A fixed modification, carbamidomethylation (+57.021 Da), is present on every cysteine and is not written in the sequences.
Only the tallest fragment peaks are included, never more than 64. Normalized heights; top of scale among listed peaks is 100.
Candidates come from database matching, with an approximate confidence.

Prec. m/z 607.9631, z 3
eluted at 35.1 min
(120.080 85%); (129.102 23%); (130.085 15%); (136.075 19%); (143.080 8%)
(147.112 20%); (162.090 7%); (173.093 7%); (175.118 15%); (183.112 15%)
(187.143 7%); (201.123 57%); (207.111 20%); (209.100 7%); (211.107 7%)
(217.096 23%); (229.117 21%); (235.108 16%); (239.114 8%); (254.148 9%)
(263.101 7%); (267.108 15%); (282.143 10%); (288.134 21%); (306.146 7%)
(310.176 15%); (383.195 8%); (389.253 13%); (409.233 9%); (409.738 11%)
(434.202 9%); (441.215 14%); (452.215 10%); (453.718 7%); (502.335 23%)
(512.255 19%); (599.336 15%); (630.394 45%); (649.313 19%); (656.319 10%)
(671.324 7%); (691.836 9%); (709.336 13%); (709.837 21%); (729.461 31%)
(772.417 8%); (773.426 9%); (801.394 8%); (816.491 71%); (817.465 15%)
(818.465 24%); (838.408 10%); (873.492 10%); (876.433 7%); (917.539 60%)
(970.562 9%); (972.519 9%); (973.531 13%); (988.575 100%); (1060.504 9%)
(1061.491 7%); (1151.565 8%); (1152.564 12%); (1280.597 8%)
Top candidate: FSAVHEFQNLHAMYK
Conf.: firm
Other candidates: none
Formula: C84H120N22O22S; Error: +0.4 ppm; Intensity explained: 34%; Bond coverage: 12 of 14; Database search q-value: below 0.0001; Protein match: Glycogen [starch] synthase, liver (Gys2, Q8VCB3); Residues: 287-301; Protein's organism: Mus musculus; Measured neutral mass: 1820.867 Da; Order not shown by the fragments: F1-S2, F7-Q8
Labelled peaks: 120.080 Imm-F; 129.102 y(1)-H2O; 130.085 y(1)-NH3; 136.075 Imm-Y; 147.112 y(1); 207.111 a(2); 217.096 b(2)-H2O; 235.108 b(2); 288.134 b(3)-H2O; 306.146 b(3); 310.176 y(2); 441.215 y(3); 512.255 y(4); 649.313 y(5); 671.324 b(6); 709.336 y(11) 2+; 709.837 y(11) 2+ isotope; 876.433 y(7); 1060.504 b(9); 1151.565 y(9); 1280.597 y(10)
Probably mixed in: EVATSVQLTLR/2 at m/z 608.85, with 175.118 y(1); 229.117 b(2); 389.253 y(3); 502.335 y(4); 630.394 y(5); 729.461 y(6); 816.491 y(7); 917.539 y(8); 988.575 y(9)

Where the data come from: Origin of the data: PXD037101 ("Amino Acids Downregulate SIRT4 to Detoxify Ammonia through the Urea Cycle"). Sample from Mus musculus. Sample conditions: material: liver; extract: carbamyl-lysine peptide immunoenrichment. Enzyme used for proteolysis: trypsin. Measured on Orbitrap Fusion Lumos (HCD).